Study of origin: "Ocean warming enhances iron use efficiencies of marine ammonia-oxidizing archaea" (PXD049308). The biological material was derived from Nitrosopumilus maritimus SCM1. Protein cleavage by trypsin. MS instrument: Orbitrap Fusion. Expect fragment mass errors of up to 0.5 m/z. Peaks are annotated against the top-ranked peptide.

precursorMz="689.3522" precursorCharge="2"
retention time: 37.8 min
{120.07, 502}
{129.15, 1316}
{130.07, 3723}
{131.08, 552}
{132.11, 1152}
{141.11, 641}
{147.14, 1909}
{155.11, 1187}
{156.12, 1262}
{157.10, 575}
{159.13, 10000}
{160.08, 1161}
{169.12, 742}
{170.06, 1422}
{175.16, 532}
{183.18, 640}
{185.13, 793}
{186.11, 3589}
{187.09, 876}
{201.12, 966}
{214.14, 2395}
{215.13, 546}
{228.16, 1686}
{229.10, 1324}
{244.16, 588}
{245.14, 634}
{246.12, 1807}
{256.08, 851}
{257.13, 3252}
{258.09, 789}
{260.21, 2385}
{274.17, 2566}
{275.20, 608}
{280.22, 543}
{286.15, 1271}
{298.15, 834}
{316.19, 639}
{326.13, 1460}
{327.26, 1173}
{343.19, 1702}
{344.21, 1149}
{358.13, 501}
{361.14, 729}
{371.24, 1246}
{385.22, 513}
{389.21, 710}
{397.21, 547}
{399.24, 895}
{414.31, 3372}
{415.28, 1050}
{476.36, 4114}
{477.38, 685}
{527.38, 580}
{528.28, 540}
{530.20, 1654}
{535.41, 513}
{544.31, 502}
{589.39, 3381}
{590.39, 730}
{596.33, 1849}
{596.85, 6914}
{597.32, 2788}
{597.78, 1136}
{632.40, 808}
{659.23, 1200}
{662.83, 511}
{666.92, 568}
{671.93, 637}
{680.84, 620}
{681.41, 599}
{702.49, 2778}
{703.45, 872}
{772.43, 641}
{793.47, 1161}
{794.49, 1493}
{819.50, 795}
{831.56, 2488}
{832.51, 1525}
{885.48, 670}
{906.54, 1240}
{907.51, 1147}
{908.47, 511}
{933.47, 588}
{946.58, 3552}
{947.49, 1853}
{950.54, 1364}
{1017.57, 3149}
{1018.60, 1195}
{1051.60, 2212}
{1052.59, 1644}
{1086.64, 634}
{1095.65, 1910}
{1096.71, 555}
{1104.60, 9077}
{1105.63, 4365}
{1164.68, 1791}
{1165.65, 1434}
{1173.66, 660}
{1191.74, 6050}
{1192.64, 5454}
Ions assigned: y1 +K = 147.14; y2 +I = 260.21; y3 +E = 389.21; y4 +S = 476.36; y5 +L = 589.39; y6 +L = 702.49; y7 +E = 831.56; y8 +D = 946.58; y9 +A = 1017.57; y10 +S = 1104.60; y11 +S = 1191.74; y11 2+ = 596.33; b2 +WS = 274.17; b3 +S = 361.14; y1-H2O = 129.15; y3-H2O = 371.24; y10-H2O = 1086.64; y11-H2O = 1173.66; b2-H2O = 256.08; b3-H2O = 343.19; b4-H2O = 414.31; b8-NH3 = 885.48; a2 = 246.12; b4-H2O isotope = 415.28; y4 isotope = 477.38; y5 isotope = 590.39; y6 isotope = 703.45; y7 isotope = 832.51; y8 isotope = 947.49; y9 isotope = 1018.60; y10 isotope = 1105.63; y11 isotope = 1192.64
Proposed peptides:
1. WSSADELLSEIK (99%)
Modifications: none | Elemental formula: C61H96N14O22 | Theoretical neutral mass: 1376.6824 Da | Error: +5.4 ppm | Intensity explained: 45% | Backbone bonds with an ion: 11 of 11 | Protein: isopentenyl-diphosphate Delta-isomerase (Nmar_0313, A9A425) | Location: 141-152 | Protein's organism: Nitrosopumilus maritimus